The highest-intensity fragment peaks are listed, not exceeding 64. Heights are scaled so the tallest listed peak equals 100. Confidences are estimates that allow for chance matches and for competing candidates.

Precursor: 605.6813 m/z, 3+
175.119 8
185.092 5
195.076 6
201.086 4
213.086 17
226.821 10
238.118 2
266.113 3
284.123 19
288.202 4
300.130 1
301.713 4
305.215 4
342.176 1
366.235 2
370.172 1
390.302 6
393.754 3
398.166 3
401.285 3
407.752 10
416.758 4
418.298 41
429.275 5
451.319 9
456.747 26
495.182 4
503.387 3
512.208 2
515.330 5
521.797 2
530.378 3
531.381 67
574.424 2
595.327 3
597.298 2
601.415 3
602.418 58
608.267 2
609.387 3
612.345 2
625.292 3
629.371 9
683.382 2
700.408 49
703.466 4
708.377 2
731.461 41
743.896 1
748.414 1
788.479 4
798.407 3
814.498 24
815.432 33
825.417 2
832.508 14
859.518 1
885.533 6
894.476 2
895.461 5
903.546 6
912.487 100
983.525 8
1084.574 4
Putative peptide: (tmtpro)-LIAETAPDANNLLR [99%]
Modified residues: a TMTpro tag on the N-terminus | Molecular formula: C73[13C]7H136N20[15N]2O25 | Theoretical neutral mass: 1814.0223 Da | Explained intensity: 87% | Neutral mass: 1814.022 Da | Residues whose order the peaks leave open: none
Fragment assignments:
175.119 8 "y1"
185.092 5 "int. PD-28"
195.076 6 "none"
201.086 4 "int. AE"
213.086 17 "int. PD"
226.821 10 "none"
238.118 2 "none"
266.113 3 "none"
284.123 19 "int. APD"
288.202 4 "y2"
300.130 1 "int. ANN"
301.713 4 "none"
305.215 4 "tag ion"
342.176 1 "int. NNL"
366.235 2 "none"
370.172 1 "none"
390.302 6 "a1"
393.754 3 "none"
398.166 3 "int. PDAN"
401.285 3 "y3"
407.752 10 "none"
416.758 4 "none"
418.298 41 "b1"
429.275 5 "none"
451.319 9 "none"
456.747 26 "y8^2"
495.182 4 "none"
503.387 3 "a2"
512.208 2 "int. PDANN"
515.330 5 "y4"
521.797 2 "none"
530.378 3 "none"
531.381 67 "b2"
574.424 2 "a3"
595.327 3 "none"
597.298 2 "none"
601.415 3 "none"
602.418 58 "b3"
608.267 2 "none"
609.387 3 "none"
612.345 2 "y5-17"
625.292 3 "int. PDANNL"
629.371 9 "y5"
683.382 2 "y6-17"
700.408 49 "y6"
703.466 4 "a4"
708.377 2 "none"
731.461 41 "b4"
743.896 1 "none"
748.414 1 "none"
788.479 4 "none"
798.407 3 "y7-17"
814.498 24 "b5-18"
815.432 33 "y7"
825.417 2 "none"
832.508 14 "b5"
859.518 1 "none"
885.533 6 "b6-18"
894.476 2 "y8-18"
895.461 5 "y8-17"
903.546 6 "b6"
912.487 100 "y8"
983.525 8 "y9"
1084.574 4 "y10"

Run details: The peptides come from proteins digested with trypsin. Spectra were acquired on Orbitrap Fusion Lumos.